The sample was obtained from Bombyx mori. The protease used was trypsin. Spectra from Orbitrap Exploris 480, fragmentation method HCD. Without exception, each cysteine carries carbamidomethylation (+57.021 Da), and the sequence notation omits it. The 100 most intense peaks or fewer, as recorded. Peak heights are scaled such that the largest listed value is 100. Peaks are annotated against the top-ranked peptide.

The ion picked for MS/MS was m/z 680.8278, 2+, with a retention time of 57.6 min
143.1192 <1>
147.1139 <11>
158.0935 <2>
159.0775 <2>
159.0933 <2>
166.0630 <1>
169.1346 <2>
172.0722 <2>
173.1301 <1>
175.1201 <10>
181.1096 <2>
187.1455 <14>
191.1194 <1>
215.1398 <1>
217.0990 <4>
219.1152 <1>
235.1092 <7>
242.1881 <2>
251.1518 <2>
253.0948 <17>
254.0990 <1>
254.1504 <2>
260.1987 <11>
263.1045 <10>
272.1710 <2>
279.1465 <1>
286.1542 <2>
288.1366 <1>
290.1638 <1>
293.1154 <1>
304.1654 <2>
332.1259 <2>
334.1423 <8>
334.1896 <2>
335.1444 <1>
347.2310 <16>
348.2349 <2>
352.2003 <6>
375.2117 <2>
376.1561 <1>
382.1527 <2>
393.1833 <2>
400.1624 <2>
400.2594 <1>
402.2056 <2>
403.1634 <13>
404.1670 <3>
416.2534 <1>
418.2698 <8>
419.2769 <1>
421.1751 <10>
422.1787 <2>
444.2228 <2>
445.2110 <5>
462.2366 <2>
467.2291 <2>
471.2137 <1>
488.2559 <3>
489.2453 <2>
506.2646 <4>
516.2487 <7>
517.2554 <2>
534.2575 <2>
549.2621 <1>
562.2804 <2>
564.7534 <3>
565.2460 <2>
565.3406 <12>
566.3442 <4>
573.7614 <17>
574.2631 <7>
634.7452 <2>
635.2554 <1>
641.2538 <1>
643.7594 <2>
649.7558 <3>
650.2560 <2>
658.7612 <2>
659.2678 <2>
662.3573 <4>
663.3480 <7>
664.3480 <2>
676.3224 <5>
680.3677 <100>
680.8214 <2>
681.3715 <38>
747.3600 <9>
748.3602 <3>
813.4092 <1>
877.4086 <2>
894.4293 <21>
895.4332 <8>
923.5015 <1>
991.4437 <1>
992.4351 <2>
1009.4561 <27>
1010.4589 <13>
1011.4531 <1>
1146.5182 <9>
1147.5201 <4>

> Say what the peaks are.
y1 +R 175.12; y4 +SNW 562.28; y5 +N 676.32; y6 +A 747.36; y7 +F 894.43; y8 +D 1009.46; y9 +H 1146.52; y9 2+ 573.76; b2 +TI 215.14; b3 +H 352.20; b4 +D 467.23; y1-NH3 158.09; y7-NH3 877.41; y8-H2O 991.44; y8-NH3 992.44; y9-H2O 2+ 564.75; y9-NH3 2+ 565.25; b3-H2O 334.19; a2 187.15; int DFA 334.14; int HDF 400.16; imm W 159.09; int DFA isotope 335.14; y9 2+ isotope 574.26; y6 isotope 748.36; y7 isotope 895.43; y8 isotope 1010.46; y9 isotope 1147.52

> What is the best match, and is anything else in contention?
TIHDFANSNWR (confident, 99%)

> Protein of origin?
Uncharacterized protein (e96h0303, Q402D2), residues 189 to 199.

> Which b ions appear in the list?
b2, b3 and b4.